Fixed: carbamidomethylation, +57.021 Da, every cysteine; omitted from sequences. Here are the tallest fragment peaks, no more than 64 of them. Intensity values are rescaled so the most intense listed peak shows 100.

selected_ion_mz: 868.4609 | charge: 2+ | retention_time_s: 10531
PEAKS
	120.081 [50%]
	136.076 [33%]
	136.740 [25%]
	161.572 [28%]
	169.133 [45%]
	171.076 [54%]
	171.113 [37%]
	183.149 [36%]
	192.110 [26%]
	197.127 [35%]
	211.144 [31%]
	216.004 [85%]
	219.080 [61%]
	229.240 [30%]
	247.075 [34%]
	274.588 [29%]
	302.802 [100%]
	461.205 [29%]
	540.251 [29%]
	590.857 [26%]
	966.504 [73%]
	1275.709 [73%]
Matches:
#1 DMLTPVLPLISYMSR: 0.60
#2 another sequence or form: 0.40
Observed mass: 1734.907 Da
Fragment ions: imm(Y) = 136.076 | a2 = 219.080 | b2 = 247.075 | b4 = 461.205 | b5-H2O = 540.251 | y8 = 966.504 | y11 = 1275.709

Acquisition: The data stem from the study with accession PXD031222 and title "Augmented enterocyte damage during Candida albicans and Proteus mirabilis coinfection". Species listed for the study: Candida albicans and Proteus mirabilis HI4320. The sample: strain: HI4320; medium: KBM cell culture medium; treatment: none (unconditioned medium); time: 5 h. Proteins were subjected to digestion with trypsin. Note that the instrument was Q Exactive HF.